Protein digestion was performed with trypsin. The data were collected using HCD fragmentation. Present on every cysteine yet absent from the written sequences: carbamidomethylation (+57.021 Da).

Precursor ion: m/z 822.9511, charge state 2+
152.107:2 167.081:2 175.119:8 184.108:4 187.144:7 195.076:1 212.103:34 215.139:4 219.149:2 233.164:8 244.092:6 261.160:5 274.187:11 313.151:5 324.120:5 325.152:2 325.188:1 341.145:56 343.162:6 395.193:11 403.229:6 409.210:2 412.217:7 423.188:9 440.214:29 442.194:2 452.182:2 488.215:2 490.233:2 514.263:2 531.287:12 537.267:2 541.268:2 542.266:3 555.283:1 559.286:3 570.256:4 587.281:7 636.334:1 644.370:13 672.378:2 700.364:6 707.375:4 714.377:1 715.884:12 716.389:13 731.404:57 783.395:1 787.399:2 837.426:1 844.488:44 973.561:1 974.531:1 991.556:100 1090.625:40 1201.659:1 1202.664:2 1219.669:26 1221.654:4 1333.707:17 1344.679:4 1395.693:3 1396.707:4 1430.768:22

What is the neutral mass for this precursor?
1643.888 Da; that is (m/z − 1.00728) times 2.

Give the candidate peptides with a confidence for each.
  LTPNEVFLSIQEVR (prob. 0.99)

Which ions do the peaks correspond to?
175.119,y1
274.187,y2
403.229,y3
531.287,y4
644.370,y5
731.404,y6
844.488,y7
991.556,y8
1090.625,y9
1219.669,y10
1333.707,y11
1430.768,y12
715.884,y12++
215.139,b2
514.263,y4-NH3
714.377,y6-NH3
974.531,y8-NH3
1201.659,y10-H2O
707.375,y12-NH3++
409.210,b4-NH3
537.267,b5-H2O
636.334,b6-H2O
187.144,a2
184.108,PN-CO internal
212.103,PN internal
233.164,FL-CO internal
244.092,NE internal
261.160,FL internal
313.151,TPN internal
325.152,NEV-H2O internal
341.145,PNE internal
343.162,NEV internal
440.214,PNEV internal
442.194,TPNE internal
490.233,NEVF internal
587.281,PNEVF internal
700.364,PNEVFL internal
716.389,y12++ M+1
1202.664,y10-H2O M+1

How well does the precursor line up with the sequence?
The m/z calculates to 822.9514, so the error is -0.4 ppm.

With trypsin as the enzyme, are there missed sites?
It has none.